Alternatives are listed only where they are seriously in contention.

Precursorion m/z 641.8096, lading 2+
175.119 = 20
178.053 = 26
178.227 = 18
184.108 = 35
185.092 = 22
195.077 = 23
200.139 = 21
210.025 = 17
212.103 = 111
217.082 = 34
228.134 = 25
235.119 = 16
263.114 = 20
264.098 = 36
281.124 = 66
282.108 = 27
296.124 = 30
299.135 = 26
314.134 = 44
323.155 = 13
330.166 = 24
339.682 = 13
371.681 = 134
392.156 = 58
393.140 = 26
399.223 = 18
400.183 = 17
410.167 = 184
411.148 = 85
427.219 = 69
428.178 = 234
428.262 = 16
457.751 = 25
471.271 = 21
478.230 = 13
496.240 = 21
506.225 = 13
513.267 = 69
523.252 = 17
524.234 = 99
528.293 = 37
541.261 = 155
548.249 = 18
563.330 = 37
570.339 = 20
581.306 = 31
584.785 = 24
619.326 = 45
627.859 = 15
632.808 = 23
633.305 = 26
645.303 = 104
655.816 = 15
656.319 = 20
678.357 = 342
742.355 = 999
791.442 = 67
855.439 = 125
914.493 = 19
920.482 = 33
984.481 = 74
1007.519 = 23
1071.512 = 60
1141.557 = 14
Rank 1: NPSELPPPM(ox)ER - confident, 98%
Modifications: oxidation on M9
Elemental formula: C54H87N15O19S
Explained intensity: 85%
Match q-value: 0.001
Protein match: Segment polarity protein dishevelled homolog DVL-3 (DVL3, Q92997)
Position in protein: 95-105
Species: Homo sapiens
Precursor neutral mass: 1281.605 Da
Specificity: one end was not made by the enzyme
Peaks accounted for: 175.12: y1, 184.11: a2, 185.09: internal PS, 195.08: b2-NH3, 212.10: b2, 217.08: internal SE, 281.12: b3-H2O, 282.11: b3-NH3, 296.12: internal PSE-H2O, 299.14: b3, 314.13: internal PSE, 323.16: y5(2+), 330.17: internal SEL, 339.68: y6-CH4SO(2+), 371.68: y6(2+), 400.18: a4, 410.17: b4-H2O, 411.15: b4-NH3, 427.22: internal PSEL, 428.18: b4, 513.27: a5, 523.25: b5-H2O, 524.23: b5-NH3, 541.26: b5, 548.25: y4, 581.31: y5-CH4SO, 584.79: y10(2+), 632.81: precursor-H2O(2+), 633.31: precursor-H2O(2+) isotope, 645.30: y5, 678.36: y6-CH4SO, 742.36: y6, 791.44: y7-CH4SO, 855.44: y7, 920.48: y8-CH4SO, 984.48: y8, 1007.52: y9-CH4SO, 1071.51: y9

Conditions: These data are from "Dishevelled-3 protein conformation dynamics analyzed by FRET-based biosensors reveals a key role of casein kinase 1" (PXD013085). The sample was taken from Homo sapiens. Sample conditions: strain: HEK293; material: immunoprecipitated FLAG-DVL3 gel band from cells; genotype: FLAG-DVL3 overexpression; extract: in-gel trypsin/chymotrypsin digest, unenriched; method: nanoLC-MS/MS DDA HCD, 65 min gradient. Digestion of the proteins employed trypsin. Frag. method: HCD.